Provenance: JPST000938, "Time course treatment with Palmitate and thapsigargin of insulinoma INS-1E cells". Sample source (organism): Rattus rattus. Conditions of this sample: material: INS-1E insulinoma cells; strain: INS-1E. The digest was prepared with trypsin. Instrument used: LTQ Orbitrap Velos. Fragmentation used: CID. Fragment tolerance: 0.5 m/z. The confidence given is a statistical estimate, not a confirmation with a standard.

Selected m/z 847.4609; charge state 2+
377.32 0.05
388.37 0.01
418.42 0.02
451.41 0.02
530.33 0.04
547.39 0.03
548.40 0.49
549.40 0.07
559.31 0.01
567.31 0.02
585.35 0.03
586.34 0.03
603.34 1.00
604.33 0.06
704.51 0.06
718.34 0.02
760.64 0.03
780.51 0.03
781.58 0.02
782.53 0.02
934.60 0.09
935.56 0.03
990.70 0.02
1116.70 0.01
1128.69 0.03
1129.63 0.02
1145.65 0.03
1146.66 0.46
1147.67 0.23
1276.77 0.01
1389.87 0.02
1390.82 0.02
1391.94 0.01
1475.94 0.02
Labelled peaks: b1 at 418.42 | y1 at 451.41 | y2-H2O at 530.33 | y2 at 548.40 | y2 isotope at 549.40 | b4 at 704.51 | y4 at 760.64 | b6 at 934.60 | b6 isotope at 935.56 | y6 at 990.70 | b8-H2O at 1128.69 | b8 at 1146.66 | b8 isotope at 1147.67 | y9 at 1276.77
Matches:
#1 [iTRAQ8plex]-IGNDTEPDPK[iTRAQ8plex] (99%)
Modified residues: an iTRAQ 8-plex tag on the N-terminus and an iTRAQ 8-plex tag on K10 | Molecular formula: C59[13C]14H120N18[15N]2O25 | Mass error: -4.2 ppm | Share of listed intensity explained: 53% | Bond coverage: 5 of 9 | Protein match: ATP-dependent RNA helicase (Ddx18, Q5XHY0) | Residues: 118-127 | Measured neutral mass: 1692.907 Da